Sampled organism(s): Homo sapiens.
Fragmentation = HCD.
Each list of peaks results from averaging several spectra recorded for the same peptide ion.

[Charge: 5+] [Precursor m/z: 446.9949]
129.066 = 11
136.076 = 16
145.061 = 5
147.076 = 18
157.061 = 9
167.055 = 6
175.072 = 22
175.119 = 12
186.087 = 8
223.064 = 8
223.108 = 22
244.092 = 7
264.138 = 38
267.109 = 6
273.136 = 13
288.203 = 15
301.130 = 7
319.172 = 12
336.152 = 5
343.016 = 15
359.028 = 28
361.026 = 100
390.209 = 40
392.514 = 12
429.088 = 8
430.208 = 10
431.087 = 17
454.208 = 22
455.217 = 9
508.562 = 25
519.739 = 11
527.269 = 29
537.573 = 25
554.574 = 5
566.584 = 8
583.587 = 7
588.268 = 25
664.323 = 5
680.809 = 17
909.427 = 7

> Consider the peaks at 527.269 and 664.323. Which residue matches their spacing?
Peak-to-peak difference 137.054; matches histidine (H), residue mass 137.059.

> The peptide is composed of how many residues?
Number of residues: 22.

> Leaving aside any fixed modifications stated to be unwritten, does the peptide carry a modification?
Modifications to report: none.

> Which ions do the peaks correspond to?
y1 +R at 175.12; y3 +SG at 319.17; y4 +A at 390.21; y5 +H at 527.27; y5(2+) at 264.14; y6 +H at 664.32; y9 +SAS at 909.43; y9(2+) at 455.22; y10(2+) +E at 519.74; y11(2+) +H at 588.27; y11(3+) at 392.51; y13(2+) +GQ at 680.81; y13(3+) at 454.21; y14(3+) +Y at 508.56; y15(3+) +S at 537.57; y16(3+) +S at 566.58; b2 +SS at 175.07; b2-H2O at 157.06; b3-H2O at 244.09; a2 at 147.08; int(SG) at 145.06; int(GQ) at 186.09; int(HE) at 267.11; Imm-Y at 136.08

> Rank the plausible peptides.
SSSGQSSSYGQHESASHHASGR, firm